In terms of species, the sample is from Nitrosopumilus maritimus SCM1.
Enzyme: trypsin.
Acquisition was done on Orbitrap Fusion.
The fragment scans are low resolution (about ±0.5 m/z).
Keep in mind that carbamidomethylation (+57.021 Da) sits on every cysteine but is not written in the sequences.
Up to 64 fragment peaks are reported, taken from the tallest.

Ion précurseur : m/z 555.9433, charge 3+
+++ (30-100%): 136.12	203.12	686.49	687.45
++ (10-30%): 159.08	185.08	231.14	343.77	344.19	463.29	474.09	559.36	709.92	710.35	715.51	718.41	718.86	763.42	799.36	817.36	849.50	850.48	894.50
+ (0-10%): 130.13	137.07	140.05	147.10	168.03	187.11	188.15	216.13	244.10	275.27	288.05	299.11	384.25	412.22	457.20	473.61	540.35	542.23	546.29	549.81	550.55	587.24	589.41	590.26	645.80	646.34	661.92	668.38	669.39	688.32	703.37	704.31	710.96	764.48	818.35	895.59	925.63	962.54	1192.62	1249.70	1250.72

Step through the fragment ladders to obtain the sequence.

The precursor's neutral mass is 1664.808 Da, given m/z 555.9433 and charge 3+.

Here is the y series, read from the C-terminus and starting from water plus a proton (19.018):
y1 147.10: +128.08 = K/Q
y2 275.27: +128.17 = K/Q
y? 589.41: +314.14 = a gap that fits K/Q + W (order open)
y? 686.49: +97.08 = P
y? 849.50: +163.01 = Y
y? 962.54: +113.04 = L/I
y? 1192.62: +230.08 = a gap that fits D + D, or E + T, or M + V (order open)
y? 1249.70: +57.08 = G
Last y ion to MH+: 416.12 = unidentified residues

b-ion series, N-terminus onward, starting at 1.007 (a proton):
b2 231.14: +230.13 = a gap that fits D + D, or E + T, or M + V (order open)
b4 474.09: +242.95 = a gap that fits D + K/Q, or E + N, or G + W, or R + S (order open)
b6 704.31: +230.22 = a gap that fits D + D, or E + T, or M + V (order open)
b7 817.36: +113.05 = L/I

From b 231.14, y 1249.70 and the neutral mass: 185.98 = W

So far the sequence reads <230.13>WG<230.22>LYP<314.14>(K/Q)(K/Q), with masses in place of the unread parts. I and L are not distinguished.

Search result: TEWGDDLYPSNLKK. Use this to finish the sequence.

230.13: TE, 230.090 by calculation
230.22: DD, 230.054 by calculation
314.14: SNL, 314.159 by calculation
The whole peptide comes to 1664.805 Da, against 1664.808 measured.

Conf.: very strong
Labelled peaks:
- y1-NH3, 130.13
- imm(Y), 136.12
- y1, 147.10
- imm(W), 159.08
- a2, 203.12
- b2, 231.14
- y2, 275.27
- y6^2, 343.77
- b4, 474.09
- y5, 589.41
- y5 13C, 590.26
- y6-H2O, 668.38
- y6, 686.49
- y6 13C, 687.45
- b6, 704.31
- y12^2, 718.41
- b7-H2O, 799.36
- b7, 817.36
- b7 13C, 818.35
- y7, 849.50
- y7 13C, 850.48
- y8, 962.54
- y10, 1192.62
- y11, 1249.70
- y11 13C, 1250.72